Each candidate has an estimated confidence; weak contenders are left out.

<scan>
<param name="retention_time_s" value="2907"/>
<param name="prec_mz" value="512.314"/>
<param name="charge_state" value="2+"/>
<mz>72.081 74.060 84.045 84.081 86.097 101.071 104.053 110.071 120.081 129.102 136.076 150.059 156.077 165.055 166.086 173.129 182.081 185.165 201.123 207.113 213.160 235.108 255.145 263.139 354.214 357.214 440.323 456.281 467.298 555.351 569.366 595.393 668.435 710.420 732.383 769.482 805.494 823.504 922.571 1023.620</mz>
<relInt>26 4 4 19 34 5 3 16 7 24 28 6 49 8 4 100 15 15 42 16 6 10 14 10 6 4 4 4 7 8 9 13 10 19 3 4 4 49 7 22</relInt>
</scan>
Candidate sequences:
#1 TVIDKLVVH 0.99
Modified residues: none
Theoretical neutral mass: 1022.6124 Da
Bonds covered: 8 of 8
Taxon: Homo sapiens
Matched peaks: 72.081 Imm-V, 74.060 a1, 84.081 Imm-K-NH3, 86.097 Imm-L/I, 110.071 Imm-H, 156.077 y1, 173.129 a2, 185.165 int VI-CO, 201.123 b2, 213.160 int VI, 255.145 y2, 354.214 y3, 357.214 int IDK, 440.323 int KLVV, 456.281 int VIDK, 467.298 y4, 595.393 y5, 710.420 y6, 769.482 b7, 805.494 y7-H2O, 823.504 y7, 922.571 y8, 1023.620 p

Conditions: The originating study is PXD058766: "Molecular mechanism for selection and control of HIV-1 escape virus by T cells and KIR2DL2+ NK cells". The study's record names Homo sapiens and Human immunodeficiency virus 1. Experimental condition: strain: CD4.221-C*12:02; material: B lymphoblastoid cells; treatment: HIV-1 NL4-3 PolV472A infection; genotype: virus Pol V472A mutant; time: 3 days post infection; extract: HLA class I peptides (W6/32 immunoprecipitation); fraction: even fraction pool. These peptides were analyzed without prior protease digestion. Source instrument: Q Exactive HF.